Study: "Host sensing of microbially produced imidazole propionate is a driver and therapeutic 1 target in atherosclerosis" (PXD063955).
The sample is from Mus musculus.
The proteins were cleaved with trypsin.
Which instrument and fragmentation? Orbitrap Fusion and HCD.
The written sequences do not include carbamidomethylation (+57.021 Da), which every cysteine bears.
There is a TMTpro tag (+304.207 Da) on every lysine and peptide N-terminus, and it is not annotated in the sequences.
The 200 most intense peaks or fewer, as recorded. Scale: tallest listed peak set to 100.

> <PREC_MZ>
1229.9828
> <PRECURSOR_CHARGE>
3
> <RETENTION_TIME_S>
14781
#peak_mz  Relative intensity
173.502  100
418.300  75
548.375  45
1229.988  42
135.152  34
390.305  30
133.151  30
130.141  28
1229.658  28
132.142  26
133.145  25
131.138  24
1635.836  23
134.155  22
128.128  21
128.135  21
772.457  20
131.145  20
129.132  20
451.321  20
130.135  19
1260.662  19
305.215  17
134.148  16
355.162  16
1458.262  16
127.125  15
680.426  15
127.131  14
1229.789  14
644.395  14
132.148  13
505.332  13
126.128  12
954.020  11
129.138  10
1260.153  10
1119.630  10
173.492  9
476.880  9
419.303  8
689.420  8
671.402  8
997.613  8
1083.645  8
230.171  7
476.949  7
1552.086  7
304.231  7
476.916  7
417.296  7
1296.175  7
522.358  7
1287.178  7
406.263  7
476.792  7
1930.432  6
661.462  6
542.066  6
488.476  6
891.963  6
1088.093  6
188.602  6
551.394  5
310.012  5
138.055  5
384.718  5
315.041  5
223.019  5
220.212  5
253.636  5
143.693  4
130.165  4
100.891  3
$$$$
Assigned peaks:
126.128	reporter ion
127.125	reporter ion
127.131	reporter ion
128.128	reporter ion
128.135	reporter ion
129.132	reporter ion
129.138	reporter ion
130.135	reporter ion
130.141	reporter ion
131.138	reporter ion
131.145	reporter ion
132.142	reporter ion
132.148	reporter ion
133.145	reporter ion
133.151	reporter ion
134.148	reporter ion
134.155	reporter ion
135.152	reporter ion
305.215	whole tag
355.162	int. PEQ
390.305	a1+
418.300	b1+
419.303	b1+ iso1
451.321	y1+
548.375	y2+
644.395	b3+
661.462	y3+
772.457	b4+
1229.988	parent+++
1260.662	y20++
1287.178	y21-H2O++
1296.175	y21++
1635.836	y27++
First choice: LPEQPVEAPSEIADSSMTRPQ(+0.98)ESLELPK
Chance of being right: 25%
Alternatives: LPEQPVEAPSEIADSSMTRPQESLELPK selected as M+1 (5%)
Observed mass: 3686.927 Da